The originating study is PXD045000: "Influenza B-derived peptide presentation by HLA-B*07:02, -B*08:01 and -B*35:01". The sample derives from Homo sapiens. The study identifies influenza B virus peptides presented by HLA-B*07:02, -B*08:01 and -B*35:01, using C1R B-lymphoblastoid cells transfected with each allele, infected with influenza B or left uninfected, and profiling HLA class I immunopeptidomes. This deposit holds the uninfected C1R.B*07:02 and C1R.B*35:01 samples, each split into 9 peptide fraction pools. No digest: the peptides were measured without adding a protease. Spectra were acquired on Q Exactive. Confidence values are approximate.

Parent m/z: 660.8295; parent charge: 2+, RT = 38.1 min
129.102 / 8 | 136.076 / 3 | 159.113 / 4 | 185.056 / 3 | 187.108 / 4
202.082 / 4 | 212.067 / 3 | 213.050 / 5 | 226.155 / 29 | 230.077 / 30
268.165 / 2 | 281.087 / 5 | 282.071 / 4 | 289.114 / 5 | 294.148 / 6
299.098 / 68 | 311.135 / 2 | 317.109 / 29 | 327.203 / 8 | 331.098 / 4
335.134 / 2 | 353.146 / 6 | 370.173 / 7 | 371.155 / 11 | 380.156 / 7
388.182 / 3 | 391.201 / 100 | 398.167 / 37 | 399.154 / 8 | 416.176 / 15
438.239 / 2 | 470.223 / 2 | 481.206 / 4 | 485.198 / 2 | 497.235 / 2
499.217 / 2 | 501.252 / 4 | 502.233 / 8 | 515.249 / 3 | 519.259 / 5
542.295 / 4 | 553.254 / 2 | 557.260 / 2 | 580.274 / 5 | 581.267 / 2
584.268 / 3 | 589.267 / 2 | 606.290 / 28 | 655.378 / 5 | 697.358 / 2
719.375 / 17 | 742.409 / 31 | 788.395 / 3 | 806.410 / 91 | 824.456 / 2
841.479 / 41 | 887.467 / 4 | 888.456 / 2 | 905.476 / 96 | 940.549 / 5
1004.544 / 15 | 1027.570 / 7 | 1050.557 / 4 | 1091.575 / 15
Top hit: DNSVVSLSQPKM[+15.9949]
Chance of being right: 99%
Chemical formula: C54H93N15O21S | Precursor error: +4.0 ppm | Intensity explained: 88% | Backbone bonds with an ion: 9 of 11 | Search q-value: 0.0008 | Organism: Homo sapiens | Order not shown by the fragments: D1-N2, K11-M12
Matched peaks: [(391.201, "y3"), (905.476, "y8"), (806.410, "y7"), (299.098, "b3-18"), (841.479, "y8-64"), (398.167, "b4-18"), (742.409, "y7-64"), (230.077, "b2"), (317.109, "b3"), (226.155, "internal PK"), (606.290, "y5"), (719.375, "y6"), (1004.544, "y9"), (1091.575, "y10"), (416.176, "b4"), (327.203, "y3-64"), (399.154, "b4-17"), (502.233, "y4-17"), (294.148, "y2"), (940.549, "y9-64"), (289.114, "a3"), (519.259, "y4"), (655.378, "y6-64"), (213.050, "b2-17"), (187.108, "internal SV"), (887.467, "y8-18"), (542.295, "y5-64"), (159.113, "internal SV-28"), (202.082, "a2"), (501.252, "y4-18"), (212.067, "b2-18"), (515.249, "b5"), (788.395, "y7-18"), (388.182, "a4"), (584.268, "b6-18"), (697.358, "b7-18"), (497.235, "b5-18"), (888.456, "y8-17"), (589.267, "y5-17")]